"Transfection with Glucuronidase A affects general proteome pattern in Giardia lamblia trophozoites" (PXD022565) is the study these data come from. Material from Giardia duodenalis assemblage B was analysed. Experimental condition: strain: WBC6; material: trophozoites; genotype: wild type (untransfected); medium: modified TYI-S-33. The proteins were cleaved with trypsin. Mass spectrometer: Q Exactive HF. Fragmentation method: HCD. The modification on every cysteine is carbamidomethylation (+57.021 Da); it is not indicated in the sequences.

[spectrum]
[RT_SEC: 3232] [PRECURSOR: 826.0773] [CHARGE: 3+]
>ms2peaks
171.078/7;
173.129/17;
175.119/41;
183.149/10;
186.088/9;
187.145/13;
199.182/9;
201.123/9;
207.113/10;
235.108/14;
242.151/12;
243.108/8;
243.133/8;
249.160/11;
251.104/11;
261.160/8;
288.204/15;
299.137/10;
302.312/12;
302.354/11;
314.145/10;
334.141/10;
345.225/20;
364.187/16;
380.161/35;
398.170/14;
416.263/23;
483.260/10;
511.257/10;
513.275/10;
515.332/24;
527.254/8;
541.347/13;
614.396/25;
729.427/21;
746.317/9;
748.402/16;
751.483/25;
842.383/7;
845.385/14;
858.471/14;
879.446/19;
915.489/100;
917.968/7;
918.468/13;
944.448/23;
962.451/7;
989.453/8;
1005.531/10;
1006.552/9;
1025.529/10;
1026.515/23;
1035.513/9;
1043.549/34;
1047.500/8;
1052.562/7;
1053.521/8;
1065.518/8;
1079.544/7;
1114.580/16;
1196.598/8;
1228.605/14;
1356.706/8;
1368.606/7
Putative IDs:
1. FSYLYGEFLQNAQGEDVVAGIR: 99%
PTMs: none
Chemical formula: C113H166N28O35
Calculated monoisotopic mass: 2475.2070 Da
Mass error: +1.2 ppm
Matched intensity: 61%
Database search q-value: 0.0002
Source protein: Pyruvate, phosphate dikinase (QR46_0698, A0A132NZX6)
Precursor neutral mass: 2475.210 Da
Residues whose order the peaks leave open: F1-S2, Y5-N11
Marked peaks:
175.119,y1
186.088,int(NA)
207.113,a2
235.108,b2
242.151,int(LQ)
243.108,int(QN)
251.104,int(SY)
261.160,int(FL)
288.204,y2
314.145,int(QNA)
334.141,int(GEF)
345.225,y3
364.187,int(SYL)
380.161,b3-18
398.170,b3
416.263,y4
483.260,a4
511.257,b4
513.275,y10-18^2+
515.332,y5
527.254,int(SYLY)
614.396,y6
729.427,y7
842.383,b7-18
858.471,y8
915.489,y9
989.453,b8-18
1025.529,y10-18
1026.515,y10-17
1043.549,y10
1114.580,y11